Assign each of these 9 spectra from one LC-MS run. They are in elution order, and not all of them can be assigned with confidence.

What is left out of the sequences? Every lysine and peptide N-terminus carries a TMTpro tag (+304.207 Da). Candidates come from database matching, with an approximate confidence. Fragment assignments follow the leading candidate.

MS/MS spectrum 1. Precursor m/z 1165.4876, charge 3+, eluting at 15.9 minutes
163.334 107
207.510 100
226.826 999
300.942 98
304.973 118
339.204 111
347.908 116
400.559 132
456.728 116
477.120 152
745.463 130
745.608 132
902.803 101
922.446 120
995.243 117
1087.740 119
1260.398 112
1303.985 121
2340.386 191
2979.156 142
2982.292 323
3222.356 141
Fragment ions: nothing assigned
Sequence: none found

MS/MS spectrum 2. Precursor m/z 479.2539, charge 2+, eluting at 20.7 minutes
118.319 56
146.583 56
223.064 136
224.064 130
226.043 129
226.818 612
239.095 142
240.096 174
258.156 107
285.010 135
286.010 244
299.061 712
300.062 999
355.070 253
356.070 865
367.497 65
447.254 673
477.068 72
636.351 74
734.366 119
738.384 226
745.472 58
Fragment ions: nothing assigned
Sequence: none found

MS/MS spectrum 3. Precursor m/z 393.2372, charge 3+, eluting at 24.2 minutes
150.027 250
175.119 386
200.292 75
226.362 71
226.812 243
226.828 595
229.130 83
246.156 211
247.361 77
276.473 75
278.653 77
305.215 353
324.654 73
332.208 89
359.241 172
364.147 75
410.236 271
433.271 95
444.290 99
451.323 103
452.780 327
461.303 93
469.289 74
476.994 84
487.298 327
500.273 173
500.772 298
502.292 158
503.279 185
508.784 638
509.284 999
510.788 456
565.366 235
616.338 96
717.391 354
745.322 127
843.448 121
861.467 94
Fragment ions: 175.119 y1 | 246.156 y2 | 359.241 y3 | 487.298 y4 | 616.338 y5 | 717.391 y6 | 410.236 b4++ | 502.292 b6++ | 229.130 y2-NH3 | 469.289 y4-H2O | 305.215 whole tag
Sequence: RTEQIAR
Certainty: secure, 98%
Modified residues: only the fixed ones
Cleavages seen: 6 of 6
Protein: SHSP domain-containing protein (Bd1268, Q6MNI6)
Residues: 107-113

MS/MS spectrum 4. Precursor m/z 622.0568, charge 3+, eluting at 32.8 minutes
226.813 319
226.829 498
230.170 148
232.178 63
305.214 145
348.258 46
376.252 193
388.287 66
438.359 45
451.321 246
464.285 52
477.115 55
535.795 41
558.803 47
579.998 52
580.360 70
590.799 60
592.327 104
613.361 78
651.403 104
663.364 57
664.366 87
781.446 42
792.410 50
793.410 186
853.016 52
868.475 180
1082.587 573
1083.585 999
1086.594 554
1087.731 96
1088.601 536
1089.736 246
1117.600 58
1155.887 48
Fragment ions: nothing assigned
Sequence: none found

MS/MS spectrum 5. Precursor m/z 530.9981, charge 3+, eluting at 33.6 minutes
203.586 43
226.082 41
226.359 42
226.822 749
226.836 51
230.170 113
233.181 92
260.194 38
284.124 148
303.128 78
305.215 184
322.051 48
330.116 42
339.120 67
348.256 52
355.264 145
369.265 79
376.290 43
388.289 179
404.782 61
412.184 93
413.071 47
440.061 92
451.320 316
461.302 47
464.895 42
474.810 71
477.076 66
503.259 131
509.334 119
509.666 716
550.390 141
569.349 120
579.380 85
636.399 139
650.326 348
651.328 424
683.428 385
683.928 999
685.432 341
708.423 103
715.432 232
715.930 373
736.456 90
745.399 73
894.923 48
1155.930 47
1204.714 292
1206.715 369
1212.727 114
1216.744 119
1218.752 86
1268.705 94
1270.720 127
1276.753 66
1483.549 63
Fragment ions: 451.320 y1 | 579.380 y3 | 636.399 y4 | 369.265 b1++ | 404.782 b2++ | 509.666 precursor-CH4SO+++ | 305.215 whole tag
Sequence: KAM(ox)GAGK
Certainty: favoured, 75%

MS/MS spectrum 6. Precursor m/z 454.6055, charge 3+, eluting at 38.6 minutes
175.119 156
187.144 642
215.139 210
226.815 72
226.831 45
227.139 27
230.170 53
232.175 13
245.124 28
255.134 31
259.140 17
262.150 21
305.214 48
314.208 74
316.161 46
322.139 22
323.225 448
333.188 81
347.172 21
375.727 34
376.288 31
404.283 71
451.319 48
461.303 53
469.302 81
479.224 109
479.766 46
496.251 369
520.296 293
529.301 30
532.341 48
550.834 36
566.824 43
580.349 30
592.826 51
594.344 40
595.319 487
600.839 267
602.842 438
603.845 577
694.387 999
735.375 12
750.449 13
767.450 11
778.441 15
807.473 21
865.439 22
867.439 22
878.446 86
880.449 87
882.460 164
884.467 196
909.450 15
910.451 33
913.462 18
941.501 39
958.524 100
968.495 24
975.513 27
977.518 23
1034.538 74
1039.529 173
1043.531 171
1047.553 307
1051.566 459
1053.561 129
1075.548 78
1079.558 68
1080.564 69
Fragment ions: nothing assigned
Sequence: unidentified

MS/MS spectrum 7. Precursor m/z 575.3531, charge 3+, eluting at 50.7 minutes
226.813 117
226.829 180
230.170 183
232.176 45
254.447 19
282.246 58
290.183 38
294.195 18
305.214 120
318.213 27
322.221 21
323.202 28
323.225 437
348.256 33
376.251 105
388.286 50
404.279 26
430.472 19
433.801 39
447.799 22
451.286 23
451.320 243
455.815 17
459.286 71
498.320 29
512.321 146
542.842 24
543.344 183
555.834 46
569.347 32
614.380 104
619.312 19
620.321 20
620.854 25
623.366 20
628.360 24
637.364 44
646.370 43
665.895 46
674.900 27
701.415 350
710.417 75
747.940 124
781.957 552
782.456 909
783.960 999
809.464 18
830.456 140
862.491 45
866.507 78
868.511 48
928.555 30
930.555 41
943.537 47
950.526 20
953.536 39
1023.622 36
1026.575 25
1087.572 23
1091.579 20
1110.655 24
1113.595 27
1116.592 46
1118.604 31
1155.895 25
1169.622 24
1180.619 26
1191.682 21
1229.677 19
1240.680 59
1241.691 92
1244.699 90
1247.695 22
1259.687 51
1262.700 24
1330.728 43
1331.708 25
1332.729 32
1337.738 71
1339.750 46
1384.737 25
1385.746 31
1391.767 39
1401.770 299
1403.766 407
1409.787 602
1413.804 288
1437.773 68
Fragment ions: nothing assigned
Sequence: no peptide assigned

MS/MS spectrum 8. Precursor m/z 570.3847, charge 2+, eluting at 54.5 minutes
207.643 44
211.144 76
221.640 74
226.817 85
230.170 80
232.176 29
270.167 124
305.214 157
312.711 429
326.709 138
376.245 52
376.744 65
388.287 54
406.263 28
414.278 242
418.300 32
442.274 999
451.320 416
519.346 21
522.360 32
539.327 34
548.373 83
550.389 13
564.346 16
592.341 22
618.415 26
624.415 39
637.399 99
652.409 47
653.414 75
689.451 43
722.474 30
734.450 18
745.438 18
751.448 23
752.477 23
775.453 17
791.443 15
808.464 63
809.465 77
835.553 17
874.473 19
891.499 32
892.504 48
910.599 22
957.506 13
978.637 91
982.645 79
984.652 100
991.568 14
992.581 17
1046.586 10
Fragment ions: nothing assigned
Sequence: unknown

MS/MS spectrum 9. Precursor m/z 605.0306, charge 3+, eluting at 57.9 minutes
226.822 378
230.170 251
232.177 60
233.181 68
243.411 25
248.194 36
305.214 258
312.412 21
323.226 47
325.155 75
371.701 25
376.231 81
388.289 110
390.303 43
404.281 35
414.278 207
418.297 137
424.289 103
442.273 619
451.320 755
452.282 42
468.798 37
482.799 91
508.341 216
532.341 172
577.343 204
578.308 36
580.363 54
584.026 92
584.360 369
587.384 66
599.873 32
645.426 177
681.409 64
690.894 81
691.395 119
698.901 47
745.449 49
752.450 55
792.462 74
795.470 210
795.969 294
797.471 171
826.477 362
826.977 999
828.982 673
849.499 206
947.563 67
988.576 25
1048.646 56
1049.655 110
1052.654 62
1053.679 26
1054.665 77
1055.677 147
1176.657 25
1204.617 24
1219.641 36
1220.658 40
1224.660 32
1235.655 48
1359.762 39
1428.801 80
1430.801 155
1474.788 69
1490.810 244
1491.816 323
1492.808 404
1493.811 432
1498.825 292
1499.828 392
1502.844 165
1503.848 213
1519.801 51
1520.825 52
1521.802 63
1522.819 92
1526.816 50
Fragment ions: 451.320 y1 | 580.363 y2 | 681.409 y3 | 752.450 y4 | 849.499 y5 | 418.297 b1 | 532.341 b2 | 645.426 b3 | 482.799 b5++ | 988.576 y6-NH3 | 947.563 b5-NH3 | 390.303 a1 | 305.214 whole tag
Sequence: LNLYRPATEK
Certainty: secure, 98%
Modified residues: only the fixed ones
Cleavages seen: 8 of 9
Protein: Organic solvent tolerance protein (ostA, Q6MLA3)
Residues: 275-284

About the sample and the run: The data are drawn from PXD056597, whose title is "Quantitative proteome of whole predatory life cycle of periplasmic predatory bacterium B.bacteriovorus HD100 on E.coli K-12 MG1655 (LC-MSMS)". Sample: Bdellovibrio bacteriovorus HD100. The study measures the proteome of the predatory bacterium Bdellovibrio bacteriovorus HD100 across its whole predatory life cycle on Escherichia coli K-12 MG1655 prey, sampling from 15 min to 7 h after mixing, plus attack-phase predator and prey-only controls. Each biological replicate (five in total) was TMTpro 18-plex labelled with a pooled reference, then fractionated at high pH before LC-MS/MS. The sample: strain: HD100 and K-12 MG1655; material: cell pellet; genotype: wild type; medium: Ca/HEPES buffer. Proteins were subjected to digestion with trypsin. Acquisition was done on Orbitrap Fusion Lumos.